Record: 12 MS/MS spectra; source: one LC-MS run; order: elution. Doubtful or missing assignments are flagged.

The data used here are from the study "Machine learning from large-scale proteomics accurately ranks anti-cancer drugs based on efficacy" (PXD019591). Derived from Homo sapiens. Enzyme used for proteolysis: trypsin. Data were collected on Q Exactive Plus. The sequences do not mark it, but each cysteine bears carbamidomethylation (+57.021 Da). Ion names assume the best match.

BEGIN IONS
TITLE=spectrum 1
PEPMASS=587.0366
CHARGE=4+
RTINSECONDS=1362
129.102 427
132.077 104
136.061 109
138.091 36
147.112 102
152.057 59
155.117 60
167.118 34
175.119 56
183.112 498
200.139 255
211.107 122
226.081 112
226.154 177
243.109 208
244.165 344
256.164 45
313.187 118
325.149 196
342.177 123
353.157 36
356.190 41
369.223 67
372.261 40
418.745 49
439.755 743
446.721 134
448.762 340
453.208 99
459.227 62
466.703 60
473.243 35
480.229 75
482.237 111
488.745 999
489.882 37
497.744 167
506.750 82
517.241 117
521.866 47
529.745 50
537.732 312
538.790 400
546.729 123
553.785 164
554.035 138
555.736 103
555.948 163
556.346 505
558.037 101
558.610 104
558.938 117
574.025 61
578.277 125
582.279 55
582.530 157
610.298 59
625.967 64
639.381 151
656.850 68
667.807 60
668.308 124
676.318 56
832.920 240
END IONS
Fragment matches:
147.112 → y1 +K
244.165 → y2 +P
372.261 → y3 +K
556.346 → y5 +PS
625.967 → y17 3+
342.177 → b3 +QVN
129.102 → y1-H2O
226.154 → y2-H2O
639.381 → y6-H3PO4
488.745 → y8-NH3 2+
656.850 → y12-H3PO4 2+
832.920 → y16-H3PO4 2+
211.107 → b2-NH3
325.149 → b3-NH3
453.208 → b4-NH3
459.227 → b9-H2O 2+
610.298 → b12-H2O 2+
667.807 → b13-H2O 2+
200.139 → a2
582.530 → parent-H2O 4+
313.187 → internal-PSK
353.157 → internal-HNT
356.190 → internal-NQI
Proposed sequence: QVNQISGAHNTSDKQT[+79.9663]PSKPK - 50%; else QVNQIS[+79.9663]GAHNTSDKQTPSKPK - 15%; else QVNQISGAHNTS[+79.9663]DKQTPSKPK - 10%; else QVNQISGAHNT[+79.9663]SDKQTPSKPK - 10%
Organism: Homo sapiens

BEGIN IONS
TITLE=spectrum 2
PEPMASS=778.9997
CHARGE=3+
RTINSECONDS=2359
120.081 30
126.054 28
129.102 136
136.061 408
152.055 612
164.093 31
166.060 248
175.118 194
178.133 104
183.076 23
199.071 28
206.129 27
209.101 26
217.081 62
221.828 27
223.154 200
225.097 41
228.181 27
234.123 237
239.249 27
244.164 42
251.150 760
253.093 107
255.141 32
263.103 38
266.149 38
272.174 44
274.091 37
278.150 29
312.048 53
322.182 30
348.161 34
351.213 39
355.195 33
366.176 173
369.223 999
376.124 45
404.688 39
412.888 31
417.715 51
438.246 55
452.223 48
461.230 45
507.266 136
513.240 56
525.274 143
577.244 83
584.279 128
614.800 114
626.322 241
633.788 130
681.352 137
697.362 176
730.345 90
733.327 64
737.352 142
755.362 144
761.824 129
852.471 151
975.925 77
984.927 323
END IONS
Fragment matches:
175.118 → y1 +R
272.174 → y2 +P
369.223 → y3 +P
251.150 → b2 +LH
366.176 → b3 +D
513.240 → b4 +F
626.322 → b5 +L
697.362 → b6 +A
417.715 → b7 2+ +H
461.230 → b8 2+ +S
633.788 → b11 2+ +SEE
255.141 → y2-NH3
351.213 → y3-H2O
438.246 → y4-H3PO4
525.274 → y5-H3PO4
755.362 → y7-H3PO4
348.161 → b3-H2O
452.223 → b8-H2O 2+
223.154 → a2
199.071 → internal-SE-H2O
209.101 → internal-AH
217.081 → internal-SE
225.097 → internal-HS
253.093 → internal-HD
263.103 → internal-DF
120.081 → Imm-F
Proposed sequence: LHDFLAHSSEESEETSS[+79.9663]PPR - 95%
Organism: Homo sapiens

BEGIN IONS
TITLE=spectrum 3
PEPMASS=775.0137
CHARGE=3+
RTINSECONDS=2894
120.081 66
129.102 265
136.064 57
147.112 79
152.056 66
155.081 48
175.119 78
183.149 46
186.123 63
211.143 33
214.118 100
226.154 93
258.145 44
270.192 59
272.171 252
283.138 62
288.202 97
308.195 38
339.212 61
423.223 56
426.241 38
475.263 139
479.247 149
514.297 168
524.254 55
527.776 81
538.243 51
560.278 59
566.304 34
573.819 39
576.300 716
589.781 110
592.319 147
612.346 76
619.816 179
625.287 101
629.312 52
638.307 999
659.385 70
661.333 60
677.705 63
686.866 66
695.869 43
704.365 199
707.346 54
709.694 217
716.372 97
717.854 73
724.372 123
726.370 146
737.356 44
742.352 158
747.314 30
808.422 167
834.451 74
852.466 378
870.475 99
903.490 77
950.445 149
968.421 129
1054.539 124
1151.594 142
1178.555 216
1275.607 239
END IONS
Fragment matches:
147.112 → y1 +K
423.223 → y3 +FE
968.421 → y8
1178.555 → y10 +PL
589.781 → y10 2+
1275.607 → y11 +P
638.307 → y11 2+
270.192 → b2 +RL
129.102 → y1-H2O
258.145 → y2-H2O
339.212 → b3-H3PO4
426.241 → b4-H3PO4
950.445 → b9-H3PO4
524.254 → b10-H3PO4 2+
742.352 → parent-H3PO4 3+
308.195 → internal-PPL
120.081 → Imm-F
Proposed sequence: RLS[+79.9663]SAS[+79.9663]TGKPPLSVEDDFEK - 30%; else RLS[+79.9663]SAST[+79.9663]GKPPLSVEDDFEK - 25%; else RLSS[+79.9663]AS[+79.9663]TGKPPLSVEDDFEK - 15%; else RLSS[+79.9663]AST[+79.9663]GKPPLSVEDDFEK - 10%

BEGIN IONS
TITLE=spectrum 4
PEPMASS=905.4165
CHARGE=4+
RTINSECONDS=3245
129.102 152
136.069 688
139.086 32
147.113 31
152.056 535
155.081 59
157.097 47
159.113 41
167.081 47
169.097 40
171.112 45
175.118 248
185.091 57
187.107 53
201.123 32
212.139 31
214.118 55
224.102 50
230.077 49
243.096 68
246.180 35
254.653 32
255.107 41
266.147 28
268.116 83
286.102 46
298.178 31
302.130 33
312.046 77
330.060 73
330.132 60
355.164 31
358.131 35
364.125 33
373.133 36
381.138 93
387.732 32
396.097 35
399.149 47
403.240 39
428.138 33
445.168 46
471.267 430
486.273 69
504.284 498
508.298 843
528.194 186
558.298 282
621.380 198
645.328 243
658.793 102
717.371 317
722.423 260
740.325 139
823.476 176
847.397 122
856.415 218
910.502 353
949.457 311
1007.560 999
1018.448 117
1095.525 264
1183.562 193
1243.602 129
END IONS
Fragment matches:
175.118 → y1 +R
508.298 → y4 +PVH
254.653 → y4 2+
621.380 → y5 +L
722.423 → y6 +T
823.476 → y7 +T
910.502 → y8 +S
1007.560 → y9 +P
504.284 → y9 2+
358.131 → b4
445.168 → b5 +S
403.240 → y7-H2O 2+
1243.602 → y23-H3PO4 2+
428.138 → b5-NH3
1018.448 → b10-NH3
155.081 → internal-PG
157.097 → internal-PS-CO
159.113 → internal-SV-CO
167.081 → internal-PS-H2O
169.097 → internal-SV-H2O
171.112 → internal-LG
185.091 → internal-PS
187.107 → internal-SV
201.123 → internal-SL
230.077 → internal-DN
396.097 → internal-PMS[+79.9663]
Proposed sequence: AGDNSQSVYIPMS[+79.9663]PGAHHFDSLGYPSTTLPVHR - 60%; else AGDNSQSVYIPMSPGAHHFDS[+79.9663]LGYPSTTLPVHR - 25%
Organism: Homo sapiens

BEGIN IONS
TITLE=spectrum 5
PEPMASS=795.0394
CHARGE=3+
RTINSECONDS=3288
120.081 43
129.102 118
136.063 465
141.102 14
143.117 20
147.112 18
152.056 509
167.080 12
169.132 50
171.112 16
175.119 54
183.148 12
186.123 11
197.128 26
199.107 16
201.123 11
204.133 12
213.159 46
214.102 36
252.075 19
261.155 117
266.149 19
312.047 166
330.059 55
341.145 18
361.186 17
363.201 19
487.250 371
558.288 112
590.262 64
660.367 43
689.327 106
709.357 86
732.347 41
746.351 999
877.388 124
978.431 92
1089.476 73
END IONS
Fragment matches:
147.112 → y1 +K
261.155 → y2 +N
487.250 → y4 +PE
558.288 → y5 +A
689.327 → y6 +M
877.388 → y8 +GM
978.431 → y9 +T
129.102 → y1-H2O
199.107 → b2-NH3
341.145 → internal-PEN
Proposed sequence: KSS[+79.9663]PGTQDLLGIQTGMMAPENK - 70%; else KS[+79.9663]SPGTQDLLGIQTGMMAPENK - 10%; else KSSPGT[+79.9663]QDLLGIQTGMMAPENK - 5%
Organism: Homo sapiens

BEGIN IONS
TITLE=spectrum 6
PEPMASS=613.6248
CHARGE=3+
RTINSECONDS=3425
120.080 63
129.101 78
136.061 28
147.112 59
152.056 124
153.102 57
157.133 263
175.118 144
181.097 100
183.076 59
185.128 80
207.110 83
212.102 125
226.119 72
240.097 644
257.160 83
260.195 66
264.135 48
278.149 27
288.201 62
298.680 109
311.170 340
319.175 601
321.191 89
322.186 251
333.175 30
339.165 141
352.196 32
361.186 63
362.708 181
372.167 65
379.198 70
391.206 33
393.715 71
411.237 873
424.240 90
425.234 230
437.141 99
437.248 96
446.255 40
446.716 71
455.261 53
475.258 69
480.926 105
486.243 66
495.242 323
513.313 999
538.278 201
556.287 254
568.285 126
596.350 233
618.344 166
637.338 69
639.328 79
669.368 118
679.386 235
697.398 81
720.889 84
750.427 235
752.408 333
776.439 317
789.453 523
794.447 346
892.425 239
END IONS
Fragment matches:
175.118 → y1 +R
288.201 → y2 +L
513.313 → y4 +PQ
257.160 → y4 2+
892.425 → y7 +PTT[+79.9663]
446.716 → y7 2+
495.242 → y8 2+ +P
185.128 → b2 +AL
322.186 → b3 +H
556.287 → b5 +SF
669.368 → b6 +I
596.350 → y5-H3PO4
298.680 → y5-H3PO4 2+
697.398 → y6-H3PO4
794.447 → y7-H3PO4
446.255 → y8-H3PO4 2+
391.206 → b4-H2O
538.278 → b5-H2O
752.408 → b7-H3PO4
425.234 → b8-H3PO4 2+
157.133 → a2
226.119 → internal-PQ
372.167 → internal-HSF
120.080 → Imm-F
Proposed sequence: ALHSFIT[+79.9663]PPTT[+79.9663]PQLR - 98%
Organism: Homo sapiens

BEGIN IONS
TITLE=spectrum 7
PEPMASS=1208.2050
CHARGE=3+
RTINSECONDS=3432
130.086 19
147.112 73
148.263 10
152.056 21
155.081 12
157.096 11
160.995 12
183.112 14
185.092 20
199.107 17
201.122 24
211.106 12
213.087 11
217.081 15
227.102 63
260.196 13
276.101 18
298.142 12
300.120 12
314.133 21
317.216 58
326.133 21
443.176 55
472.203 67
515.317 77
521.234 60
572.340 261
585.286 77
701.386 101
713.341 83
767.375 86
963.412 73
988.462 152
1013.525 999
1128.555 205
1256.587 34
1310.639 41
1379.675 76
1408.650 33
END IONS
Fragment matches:
147.112 → y1 +K
260.196 → y2 +L
317.216 → y3 +G
515.317 → y5 +PT
572.340 → y6 +G
701.386 → y7 +E
1013.525 → y10 +PSQ
1128.555 → y11 +D
1408.650 → y13 +S[+79.9663]L
1256.587 → b12
130.086 → y1-NH3
1310.639 → y13-H3PO4
211.106 → b2-H2O
326.133 → b3-H2O
201.122 → a2
155.081 → internal-GP
157.096 → internal-PS-CO
185.092 → internal-PS
199.107 → internal-PT
213.087 → internal-DP
217.081 → internal-ES
227.102 → internal-PE
276.101 → internal-QM[+15.9949]
300.120 → internal-DPS
314.133 → internal-PES
443.176 → internal-PESE
472.203 → internal-PSTGE
585.286 → internal-PSTGEL
Proposed sequence: EVDPSTGELQSLQM[+15.9949]PESEGPSS[+79.9663]LDPSQEGPTGLK - 55%; else EVDPSTGELQSLQM[+15.9949]PESEGPS[+79.9663]SLDPSQEGPTGLK - 15%; else EVDPSTGELQSLQM[+15.9949]PES[+79.9663]EGPSSLDPSQEGPTGLK - 10%

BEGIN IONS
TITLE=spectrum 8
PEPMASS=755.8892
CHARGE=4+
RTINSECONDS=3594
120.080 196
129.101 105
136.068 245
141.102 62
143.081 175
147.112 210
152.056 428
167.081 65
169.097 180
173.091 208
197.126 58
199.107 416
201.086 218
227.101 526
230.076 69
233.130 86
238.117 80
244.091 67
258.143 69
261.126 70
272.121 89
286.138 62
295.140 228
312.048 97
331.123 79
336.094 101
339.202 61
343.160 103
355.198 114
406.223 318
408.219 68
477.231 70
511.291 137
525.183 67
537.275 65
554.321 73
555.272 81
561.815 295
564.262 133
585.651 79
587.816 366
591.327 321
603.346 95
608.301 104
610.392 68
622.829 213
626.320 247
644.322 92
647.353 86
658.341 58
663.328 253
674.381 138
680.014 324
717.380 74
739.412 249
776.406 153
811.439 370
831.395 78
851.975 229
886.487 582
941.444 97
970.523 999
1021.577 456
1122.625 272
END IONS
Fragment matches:
147.112 → y1 +K
603.346 → y5
674.381 → y6 +A
811.439 → y7 +H
406.223 → y7 2+
1021.577 → y9 +PI
511.291 → y9 2+
1122.625 → y10 +T
561.815 → y10 2+
851.975 → y15 2+
680.014 → y18 3+ +PAS[+79.9663]
143.081 → b2 +AA
272.121 → b3 +E
644.322 → b7
129.101 → y1-H2O
258.143 → y2-NH3
886.487 → y16-H3PO4 2+
970.523 → y18-H3PO4 2+
555.272 → b6-H2O
141.102 → internal-PA-CO
169.097 → internal-PA
173.091 → internal-TA
199.107 → internal-TP
201.086 → internal-AE
227.101 → internal-PE
336.094 → internal-PAS[+79.9663]
339.202 → internal-PQL
Proposed sequence: AAESLTAIPEPAS[+79.9663]PQLLETPIHASQIQK - 90%
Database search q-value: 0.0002; Organism: Homo sapiens

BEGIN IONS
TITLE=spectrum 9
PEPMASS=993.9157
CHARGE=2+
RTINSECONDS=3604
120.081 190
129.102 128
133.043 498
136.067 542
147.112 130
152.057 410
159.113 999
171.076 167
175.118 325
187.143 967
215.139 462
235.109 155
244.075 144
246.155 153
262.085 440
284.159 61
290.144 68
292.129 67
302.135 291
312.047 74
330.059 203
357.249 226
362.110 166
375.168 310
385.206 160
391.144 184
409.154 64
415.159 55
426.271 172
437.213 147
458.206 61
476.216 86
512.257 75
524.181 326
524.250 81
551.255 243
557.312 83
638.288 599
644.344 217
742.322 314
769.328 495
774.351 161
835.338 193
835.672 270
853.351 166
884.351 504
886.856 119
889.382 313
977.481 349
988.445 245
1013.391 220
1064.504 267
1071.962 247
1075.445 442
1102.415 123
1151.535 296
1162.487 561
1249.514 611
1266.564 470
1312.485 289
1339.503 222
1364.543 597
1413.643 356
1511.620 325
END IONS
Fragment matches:
147.112 → y1 +K
357.249 → y3 +PI
524.250 → y4 +S[+79.9663]
742.322 → y6 +SM
1075.445 → y9 +GFE
1162.487 → y10 +S
1249.514 → y11 +S
1364.543 → y12 +D
1511.620 → y13 +F
886.856 → y15 2+ +CT
215.139 → b2 +TI
375.168 → b3 +C
476.216 → b4 +T
129.102 → y1-H2O
426.271 → y4-H3PO4
557.312 → y5-H3PO4
644.344 → y6-H3PO4
853.351 → y7-H2O
977.481 → y9-H3PO4
1064.504 → y10-H3PO4
1151.535 → y11-H3PO4
1266.564 → y12-H3PO4
1413.643 → y13-H3PO4
458.206 → b4-H2O
187.143 → a2
244.075 → internal-CT-H2O
262.085 → internal-CT
292.129 → internal-SGF
391.144 → internal-CTF-H2O
409.154 → internal-CTF
524.181 → internal-CTFD
120.081 → Imm-F
133.043 → Imm-C(cam)
Proposed sequence: TICTFDSSGFESMS[+79.9663]PIK - 99%
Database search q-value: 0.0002; Organism: Homo sapiens

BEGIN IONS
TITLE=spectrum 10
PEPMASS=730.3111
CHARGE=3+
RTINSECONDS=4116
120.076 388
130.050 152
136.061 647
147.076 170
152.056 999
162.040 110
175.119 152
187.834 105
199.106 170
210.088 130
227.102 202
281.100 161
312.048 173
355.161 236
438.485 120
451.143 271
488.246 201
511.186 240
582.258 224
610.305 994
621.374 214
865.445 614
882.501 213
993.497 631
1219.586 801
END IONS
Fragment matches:
175.119 → y1 +R
621.374 → y5
865.445 → y7 +ED
993.497 → y8 +Q
1219.586 → y10 +PE
610.305 → y10 2+
488.246 → y8-H2O 2+
199.106 → internal-PE-CO
227.102 → internal-PE
355.161 → internal-PEQ
Proposed sequence: [+42.0106]-AMSS[+79.9663]GGSGGGVPEQEDSVLFR - 35%; else [+42.0106]-AMSSGGS[+79.9663]GGGVPEQEDSVLFR - 30%; else [+42.0106]-AMS[+79.9663]SGGSGGGVPEQEDSVLFR - 25%
Organism: Homo sapiens

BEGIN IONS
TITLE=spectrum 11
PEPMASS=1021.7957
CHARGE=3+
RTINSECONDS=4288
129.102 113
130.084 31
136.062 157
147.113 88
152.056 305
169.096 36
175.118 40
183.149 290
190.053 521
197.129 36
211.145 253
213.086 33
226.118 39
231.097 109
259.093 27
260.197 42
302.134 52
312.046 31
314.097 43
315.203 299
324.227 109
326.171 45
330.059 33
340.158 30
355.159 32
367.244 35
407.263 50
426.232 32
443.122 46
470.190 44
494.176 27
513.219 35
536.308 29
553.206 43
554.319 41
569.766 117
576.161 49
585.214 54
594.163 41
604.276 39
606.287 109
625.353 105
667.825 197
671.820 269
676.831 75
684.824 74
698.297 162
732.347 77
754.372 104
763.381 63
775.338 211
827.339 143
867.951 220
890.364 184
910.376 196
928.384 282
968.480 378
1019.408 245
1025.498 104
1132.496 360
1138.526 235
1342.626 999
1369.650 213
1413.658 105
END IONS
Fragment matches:
147.113 → y1 +K
315.203 → y3 +PA
604.276 → y5 +CE
775.338 → y7 +GN
890.364 → y8 +D
1019.408 → y9 +E
1132.496 → y10 +L
1342.626 → y12 +PI
671.820 → y12 2+
1413.658 → y13 +A
129.102 → y1-H2O
130.084 → y1-NH3
426.232 → y4-H2O
355.159 → b3-H3PO4
470.190 → b4-H3PO4
585.214 → b5-H3PO4
698.297 → b6-H3PO4
827.339 → b7-H3PO4
928.384 → b8-H3PO4
513.219 → b9-H3PO4 2+
553.206 → b9-H2O 2+
1138.526 → b10-H3PO4
569.766 → b10-H3PO4 2+
676.831 → b12-H3PO4 2+
169.096 → internal-AP
183.149 → internal-PL-CO
211.145 → internal-PL
213.086 → internal-ET-H2O
231.097 → internal-ET
302.134 → internal-TEA
324.227 → internal-PLL
554.319 → internal-PLLTE
625.353 → internal-PLLTEA
Proposed sequence: [+42.0106]-S[+79.9663]DKDDIETPLLTEAAPILEDGNCEPAK - 95%
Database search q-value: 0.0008; Organism: Homo sapiens

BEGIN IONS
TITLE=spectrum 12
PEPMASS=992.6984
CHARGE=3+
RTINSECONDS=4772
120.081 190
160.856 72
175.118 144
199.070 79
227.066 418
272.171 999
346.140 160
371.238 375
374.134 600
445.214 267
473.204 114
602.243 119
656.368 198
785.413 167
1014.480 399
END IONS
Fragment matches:
175.118 → y1 +R
272.171 → y2 +P
371.238 → y3 +V
656.368 → y6 +GEV
785.413 → y7 +E
1014.480 → y9 +ND
227.066 → b2-H3PO4
374.134 → b3-H3PO4
473.204 → b4-H3PO4
602.243 → b5-H3PO4
120.081 → Imm-F
Proposed sequence: [+42.0106]-S[+79.9663]DFVESEAEESEEEY[+79.9663]NDEGEVVPR - 35%; else [+42.0106]-S[+79.9663]DFVES[+79.9663]EAEESEEEYNDEGEVVPR - 30%; else [+42.0106]-S[+79.9663]DFVESEAEES[+79.9663]EEEYNDEGEVVPR - 20%
Organism: Homo sapiens